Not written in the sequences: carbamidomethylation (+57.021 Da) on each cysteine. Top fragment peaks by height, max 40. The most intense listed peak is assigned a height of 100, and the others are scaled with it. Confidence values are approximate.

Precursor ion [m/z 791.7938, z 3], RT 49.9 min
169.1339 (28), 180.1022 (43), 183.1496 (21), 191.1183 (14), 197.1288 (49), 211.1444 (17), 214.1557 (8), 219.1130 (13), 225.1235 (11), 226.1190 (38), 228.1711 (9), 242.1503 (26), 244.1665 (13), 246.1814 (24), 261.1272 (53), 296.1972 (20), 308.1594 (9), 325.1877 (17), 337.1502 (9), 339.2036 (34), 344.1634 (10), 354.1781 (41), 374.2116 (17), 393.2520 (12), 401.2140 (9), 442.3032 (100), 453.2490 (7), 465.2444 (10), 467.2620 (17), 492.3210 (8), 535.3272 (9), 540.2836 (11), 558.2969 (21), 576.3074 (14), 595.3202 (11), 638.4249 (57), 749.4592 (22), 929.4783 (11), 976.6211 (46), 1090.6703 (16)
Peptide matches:
* IM[Oxidation]LTTPQQIQLNPLQPVPVVK [0.90]
Modifications: oxidation on M2 | Chemical formula: C108H185N27O30S | Monoisotopic mass: 2372.3501 Da | Error: +4.0 ppm | Intensity explained: 80% | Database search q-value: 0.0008 | Protein: Transcription initiation factor TFIID subunit 4 (TAF4, O00268) | Species: Homo sapiens | Neutral mass: 2372.360 Da | Order not fixed by the main ion series: I1-M2, P6-Q8, I9-L11, P13-Q15, P16-V17, P18-V19, V20-K21
Assigned peaks:
169.1339 28 ?
180.1022 43 ?
183.1496 21 internal-PL-CO
191.1183 14 ?
197.1288 49 b2-CH4SO+
211.1444 17 internal-PL
214.1557 8 internal-QI-CO
219.1130 13 ?
225.1235 11 ?
226.1190 38 internal-PQ
228.1711 9 y2-H2O+
242.1503 26 internal-QI
244.1665 13 ?
246.1814 24 y2+
261.1272 53 b2+
296.1972 20 internal-VPV
308.1594 9 ?
325.1877 17 internal-LNP
337.1502 9 ?
339.2036 34 internal-PLQ
344.1634 10 ?
354.1781 41 internal-PQQ
374.2116 17 b3+
393.2520 12 internal-PVPV
401.2140 9 ?
442.3032 100 y4+
453.2490 7 internal-QLNP
465.2444 10 ?
467.2620 17 internal-PQQI
492.3210 8 internal-PVPVV
535.3272 9 internal-PLQPV
540.2836 11 ?
558.2969 21 b5-H2O+
576.3074 14 b5+
595.3202 11 internal-PQQIQ
638.4249 57 y6+
749.4592 22 y7-NH3+
929.4783 11 b8+
976.6211 46 y9+
1090.6703 16 y10+

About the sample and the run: The analysed material came from Homo sapiens. Proteins were cut into peptides with trypsin. Instrument: Q Exactive (fragmentation by HCD).